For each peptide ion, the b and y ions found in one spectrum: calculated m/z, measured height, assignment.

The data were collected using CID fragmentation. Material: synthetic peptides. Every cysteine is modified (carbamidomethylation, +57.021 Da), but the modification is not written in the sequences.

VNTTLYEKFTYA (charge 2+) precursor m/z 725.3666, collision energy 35
214.119   20 = b2,
253.118   290 = y2,
315.166   60 = b3,
354.166   60 = y3,
379.690   80 = y6^2,
416.214   30 = b4,
461.221   10 = y7^2,
501.234   120 = y4,
517.763   30 = y8^2,
529.298   220 = b5,
548.787   40 = b9^2,
568.287   30 = y9^2,
599.311   140 = b10^2,
618.811   180 = y10^2,
629.329   170 = y5,
675.832   360 = y11^2,
680.843   999 = b11^2,
692.361   360 = b6,
758.372   230 = y6,
821.404   120 = b7,
921.435   559 = y7,
949.499   100 = b8,
1034.519   210 = y8,
1096.567   250 = b9,
1135.567   120 = y9,
1197.615   639 = b10,
1236.615   90 = y10,
1360.678   20 = b11

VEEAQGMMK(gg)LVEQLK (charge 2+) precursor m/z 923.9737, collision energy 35
260.197   20 = y2,
358.161   90 = b3,
388.255   180 = y3,
429.198   110 = b4,
486.298   40 = y7^2,
517.298   659 = y4,
551.818   30 = y8^2,
557.257   130 = b5,
559.752   30 = b9^2,
614.278   70 = b6,
616.366   500 = y5,
617.338   200 = y9^2,
645.849   70 = y10^2,
665.828   30 = b11^2,
709.878   100 = y11^2,
729.451   649 = y6,
730.350   310 = b12^2,
745.319   739 = b7,
794.379   60 = b13^2,
809.918   519 = y13^2,
850.921   50 = b14^2,
874.440   210 = y14^2,
876.359   190 = b8,
971.588   509 = y7,
1102.629   629 = y8,
1118.497   230 = b9,
1231.581   220 = b10,
1233.669   220 = y9,
1290.691   999 = y10,
1330.649   370 = b11,
1418.749   220 = y11,
1459.692   150 = b12,
1489.786   90 = y12,
1587.750   120 = b13,
1618.829   40 = y13,
1700.835   80 = b14

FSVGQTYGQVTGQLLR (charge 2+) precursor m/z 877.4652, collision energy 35
288.203   70 = y2,
391.198   20 = b4,
401.287   150 = y3,
486.285   10 = y9^2,
519.256   60 = b5,
529.346   100 = y4,
567.817   30 = y10^2,
586.367   450 = y5,
618.341   70 = y11^2,
620.304   50 = b6,
682.370   60 = y12^2,
687.415   739 = y6,
710.881   130 = y13^2,
760.415   260 = y14^2,
783.367   110 = b7,
786.483   420 = y7,
803.931   60 = y15^2,
840.389   40 = b8,
914.542   150 = y8,
968.447   70 = b9,
971.563   999 = y9,
1067.516   220 = b10,
1134.627   639 = y10,
1168.563   130 = b11,
1225.585   30 = b12,
1235.674   529 = y11,
1353.643   120 = b13,
1363.733   70 = y12,
1420.754   170 = y13,
1466.727   80 = b14,
1579.812   180 = b15

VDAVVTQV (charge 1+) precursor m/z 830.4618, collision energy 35
246.145   10 = y2,
286.140   90 = b3,
347.193   140 = y3,
385.208   300 = b4,
446.261   140 = y4,
484.277   390 = b5,
545.329   40 = y5,
585.324   200 = b6,
616.366   30 = y6,
713.383   999 = b7,
731.393   10 = y7